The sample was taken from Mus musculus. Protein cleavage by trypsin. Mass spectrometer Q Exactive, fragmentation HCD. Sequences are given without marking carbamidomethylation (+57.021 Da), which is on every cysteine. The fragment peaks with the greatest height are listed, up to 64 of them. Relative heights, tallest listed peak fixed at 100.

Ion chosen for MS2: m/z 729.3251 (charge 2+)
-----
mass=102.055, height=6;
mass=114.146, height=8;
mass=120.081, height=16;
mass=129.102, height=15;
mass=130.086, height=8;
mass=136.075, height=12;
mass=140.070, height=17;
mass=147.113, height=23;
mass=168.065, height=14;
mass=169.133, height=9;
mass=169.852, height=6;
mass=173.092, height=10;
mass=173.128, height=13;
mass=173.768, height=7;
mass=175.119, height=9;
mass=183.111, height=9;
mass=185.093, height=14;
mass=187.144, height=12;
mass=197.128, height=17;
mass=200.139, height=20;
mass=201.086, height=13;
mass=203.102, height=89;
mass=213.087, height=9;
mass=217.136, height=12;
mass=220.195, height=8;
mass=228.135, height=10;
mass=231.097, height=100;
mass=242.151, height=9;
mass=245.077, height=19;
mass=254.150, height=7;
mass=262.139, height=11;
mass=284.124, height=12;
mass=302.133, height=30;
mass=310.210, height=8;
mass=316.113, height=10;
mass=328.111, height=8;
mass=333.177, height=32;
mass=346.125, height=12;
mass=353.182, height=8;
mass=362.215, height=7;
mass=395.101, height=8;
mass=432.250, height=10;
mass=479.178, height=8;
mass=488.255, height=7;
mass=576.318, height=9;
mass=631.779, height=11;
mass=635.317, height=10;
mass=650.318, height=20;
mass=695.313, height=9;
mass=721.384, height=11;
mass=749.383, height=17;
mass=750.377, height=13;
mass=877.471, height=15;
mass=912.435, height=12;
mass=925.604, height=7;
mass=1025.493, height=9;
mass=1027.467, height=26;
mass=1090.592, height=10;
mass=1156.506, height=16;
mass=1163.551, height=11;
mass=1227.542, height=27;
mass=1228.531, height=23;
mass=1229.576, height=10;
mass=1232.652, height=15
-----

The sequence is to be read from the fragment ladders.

Precursor: m/z 729.3251; charge: 2+; neutral mass: 1456.636 Da.

y-ion series, C-terminus onward, starting at 19.018 (water plus a proton):
y1 147.113: +128.095 = K
y2 262.139: +115.026 = D
y3 333.177: +71.038 = A
y4 432.250: +99.073 = V
y6 650.318: +218.068 = a mass that would fit A + M(+15.99), or M + S
y7 749.383: +99.065 = V
y8 912.435: +163.052 = Y
y9 1027.467: +115.032 = D
y10 1156.506: +129.039 = E
y11 1227.542: +71.036 = A
Final y -> MH+: 230.10 = a mass that would fit E + T, or M + V

b ladder, starting at 1.007 for a proton, read from the N-terminus:
b2 231.097: +230.090 = a mass that would fit E + T, or M + V
b3 302.133: +71.036 = A

Partial sequence: <gap 230.090>AEDYV<gap 218.068>VADK.

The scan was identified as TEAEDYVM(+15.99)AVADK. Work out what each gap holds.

TE accounts for the 230.090 gap (calc. 230.090).
M(+15.99)A accounts for the 218.068 gap (calc. 218.073).
Total: 1456.639 Da calculated, 1456.636 Da from the precursor.

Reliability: 99%
Peak annotations:
* 147.113 = y1
* 262.139 = y2
* 333.177 = y3
* 432.250 = y4
* 650.318 = y6
* 749.383 = y7
* 912.435 = y8
* 1027.467 = y9
* 1156.506 = y10
* 1227.542 = y11
* 231.097 = b2
* 302.133 = b3
* 129.102 = y1-H2O
* 130.086 = y1-NH3
* 1163.551 = y11-CH4SO
* 213.087 = b2-H2O
* 284.124 = b3-H2O
* 203.102 = a2
* 173.092 = EA-CO internal
* 201.086 = EA internal
* 242.151 = AVA internal
* 245.077 = ED internal
* 316.113 = AED internal
* 479.178 = AEDY internal
* 102.055 = imm(E)
* 136.075 = imm(Y)